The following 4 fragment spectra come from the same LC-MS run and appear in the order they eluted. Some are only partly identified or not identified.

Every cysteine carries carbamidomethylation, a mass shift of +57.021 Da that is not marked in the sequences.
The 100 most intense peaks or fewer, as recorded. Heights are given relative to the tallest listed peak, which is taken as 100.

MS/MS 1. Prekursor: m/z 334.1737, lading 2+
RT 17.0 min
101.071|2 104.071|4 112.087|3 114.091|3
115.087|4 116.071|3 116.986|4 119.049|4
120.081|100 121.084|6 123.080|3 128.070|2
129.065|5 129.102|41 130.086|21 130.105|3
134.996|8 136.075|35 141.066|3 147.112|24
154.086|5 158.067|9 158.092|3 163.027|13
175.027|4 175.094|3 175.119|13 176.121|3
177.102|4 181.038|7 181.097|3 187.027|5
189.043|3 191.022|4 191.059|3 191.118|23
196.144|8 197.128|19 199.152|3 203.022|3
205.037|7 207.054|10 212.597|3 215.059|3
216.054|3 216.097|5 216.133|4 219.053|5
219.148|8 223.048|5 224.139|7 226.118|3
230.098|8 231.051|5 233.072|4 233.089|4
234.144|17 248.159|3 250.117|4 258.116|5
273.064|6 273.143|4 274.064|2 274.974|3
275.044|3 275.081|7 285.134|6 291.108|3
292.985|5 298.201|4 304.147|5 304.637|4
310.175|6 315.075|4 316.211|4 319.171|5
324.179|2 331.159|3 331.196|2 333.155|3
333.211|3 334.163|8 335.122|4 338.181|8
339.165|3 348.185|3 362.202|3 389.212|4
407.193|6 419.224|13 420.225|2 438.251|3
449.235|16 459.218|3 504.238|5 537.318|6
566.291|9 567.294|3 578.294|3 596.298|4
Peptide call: TFGGGTK
Confidence: confident, 98%
Fragment ions:
120.08 Imm-F
121.08 Imm-F+i
129.10 y1-H2O
130.09 y1-NH3
130.11 y1-H2O+i
147.11 y1
216.10 int. GGT
248.16 y2
362.20 y4
419.22 y5
420.23 y5+i
566.29 y6
567.29 y6+i

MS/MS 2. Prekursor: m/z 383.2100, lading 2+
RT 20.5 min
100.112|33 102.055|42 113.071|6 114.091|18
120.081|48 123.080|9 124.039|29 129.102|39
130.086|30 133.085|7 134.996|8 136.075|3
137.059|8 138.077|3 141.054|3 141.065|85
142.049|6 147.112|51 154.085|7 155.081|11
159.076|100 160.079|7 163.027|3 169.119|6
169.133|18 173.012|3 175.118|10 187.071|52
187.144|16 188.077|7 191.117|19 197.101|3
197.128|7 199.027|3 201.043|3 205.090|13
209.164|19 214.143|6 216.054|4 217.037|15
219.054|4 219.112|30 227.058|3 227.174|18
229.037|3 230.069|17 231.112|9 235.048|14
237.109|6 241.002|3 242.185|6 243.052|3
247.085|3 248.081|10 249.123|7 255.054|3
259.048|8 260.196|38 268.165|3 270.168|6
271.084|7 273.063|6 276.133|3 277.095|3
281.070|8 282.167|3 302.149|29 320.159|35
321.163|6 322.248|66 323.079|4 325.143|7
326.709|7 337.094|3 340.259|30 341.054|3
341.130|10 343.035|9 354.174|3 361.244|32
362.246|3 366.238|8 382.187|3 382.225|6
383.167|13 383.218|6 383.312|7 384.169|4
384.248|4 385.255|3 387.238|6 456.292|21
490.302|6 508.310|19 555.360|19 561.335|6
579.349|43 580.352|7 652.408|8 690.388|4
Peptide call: GEAFTLK
Confidence: confident, 99%
Fragment ions:
102.06 Imm-E
120.08 Imm-F
129.10 y1-H2O
130.09 y1-NH3
147.11 y1
159.08 a2
160.08 a2+i
187.07 b2
188.08 b2+i
242.19 y2-H2O
260.20 y2
302.15 int. AFT-H2O
320.16 int. AFT
321.16 int. AFT+i
361.24 y3
362.25 y3+i
490.30 y4-H2O
508.31 y4
561.34 y5-H2O
579.35 y5
580.35 y5+i

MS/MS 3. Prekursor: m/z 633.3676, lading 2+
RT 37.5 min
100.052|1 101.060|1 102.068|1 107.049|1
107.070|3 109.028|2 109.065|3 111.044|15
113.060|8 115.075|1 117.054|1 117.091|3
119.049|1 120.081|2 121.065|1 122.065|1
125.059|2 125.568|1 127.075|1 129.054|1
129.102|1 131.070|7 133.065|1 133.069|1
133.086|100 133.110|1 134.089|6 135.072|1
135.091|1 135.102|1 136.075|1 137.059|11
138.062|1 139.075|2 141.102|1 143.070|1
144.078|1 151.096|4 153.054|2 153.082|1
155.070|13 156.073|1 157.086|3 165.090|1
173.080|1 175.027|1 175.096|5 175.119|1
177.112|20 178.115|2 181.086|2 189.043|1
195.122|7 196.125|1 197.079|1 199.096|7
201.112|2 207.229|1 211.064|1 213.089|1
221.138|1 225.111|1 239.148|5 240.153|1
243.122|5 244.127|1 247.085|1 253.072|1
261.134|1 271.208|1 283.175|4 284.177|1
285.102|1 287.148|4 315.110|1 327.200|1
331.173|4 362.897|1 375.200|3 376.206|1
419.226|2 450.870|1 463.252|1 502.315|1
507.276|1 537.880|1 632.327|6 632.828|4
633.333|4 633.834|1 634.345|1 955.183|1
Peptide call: no peptide assigned

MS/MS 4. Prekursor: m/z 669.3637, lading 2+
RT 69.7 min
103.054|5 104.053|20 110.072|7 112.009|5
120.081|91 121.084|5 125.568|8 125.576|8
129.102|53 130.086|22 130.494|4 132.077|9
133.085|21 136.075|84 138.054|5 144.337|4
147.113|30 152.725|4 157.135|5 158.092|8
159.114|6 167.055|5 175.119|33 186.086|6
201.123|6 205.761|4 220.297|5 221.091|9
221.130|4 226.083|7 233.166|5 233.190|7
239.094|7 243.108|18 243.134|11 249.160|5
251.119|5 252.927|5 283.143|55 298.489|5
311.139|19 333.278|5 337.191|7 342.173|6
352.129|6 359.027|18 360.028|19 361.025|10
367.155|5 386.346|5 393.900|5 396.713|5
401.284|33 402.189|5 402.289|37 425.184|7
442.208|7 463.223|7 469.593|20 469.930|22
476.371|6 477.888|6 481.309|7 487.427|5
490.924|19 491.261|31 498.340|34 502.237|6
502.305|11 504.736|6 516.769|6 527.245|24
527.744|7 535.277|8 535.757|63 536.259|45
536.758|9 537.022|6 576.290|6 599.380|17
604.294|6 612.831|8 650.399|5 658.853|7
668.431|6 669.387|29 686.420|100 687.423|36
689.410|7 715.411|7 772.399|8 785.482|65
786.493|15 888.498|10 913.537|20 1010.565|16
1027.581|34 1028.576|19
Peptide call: FYNQVSTPLLR
Confidence: confident, 99%
Fragment ions:
120.08 Imm-F
121.08 Imm-F+i
136.08 Imm-Y
158.09 y1-NH3
175.12 y1
243.11 int. NQ
283.14 a2
311.14 b2
342.17 int. NQV
401.28 y3
425.18 b3
481.31 y4-NH3
498.34 y4
599.38 y5
686.42 y6
687.42 y6+i
785.48 y7
913.54 y8
1010.57 y9-NH3
1027.58 y9
1028.58 y9+i

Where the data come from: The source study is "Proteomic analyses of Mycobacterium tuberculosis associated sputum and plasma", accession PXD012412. The study's record names Mycobacterium tuberculosis and Homo sapiens. The sample: material: blood plasma; extract: FASP tryptic digest. The sample was digested using trypsin. The fragmentation method was HCD, and the measurements were made on Q Exactive.